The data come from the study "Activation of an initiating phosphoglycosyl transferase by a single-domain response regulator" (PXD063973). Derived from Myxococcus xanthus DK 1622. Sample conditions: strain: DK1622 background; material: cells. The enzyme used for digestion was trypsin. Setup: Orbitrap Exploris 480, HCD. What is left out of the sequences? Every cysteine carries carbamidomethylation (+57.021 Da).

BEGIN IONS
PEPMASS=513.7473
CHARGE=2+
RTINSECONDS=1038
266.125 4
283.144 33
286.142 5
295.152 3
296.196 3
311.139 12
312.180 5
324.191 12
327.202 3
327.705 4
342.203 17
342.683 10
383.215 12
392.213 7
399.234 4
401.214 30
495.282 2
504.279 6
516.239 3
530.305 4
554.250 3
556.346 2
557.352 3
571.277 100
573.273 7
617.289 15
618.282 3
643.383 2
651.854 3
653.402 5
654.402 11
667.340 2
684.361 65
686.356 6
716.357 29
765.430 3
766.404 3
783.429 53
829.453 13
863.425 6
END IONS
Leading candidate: YFVTDPER
Reliability: almost certain
Mods: none
Molecular formula: C47H67N11O15
Error: -1.7 ppm
Bond coverage: 5 of 7
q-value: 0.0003
Source protein: Chaperonin GroEL 2 (groEL2, Q1D2S1)
Organism: Myxococcus xanthus
Neutral mass: 1025.480 Da
Cleavage: one end was not made by the enzyme
Fragment matches:
ion	m/z
a2	283.144
b2	311.139
y3	401.214
y4	516.239
y5	617.289
y6	716.357
y7	863.425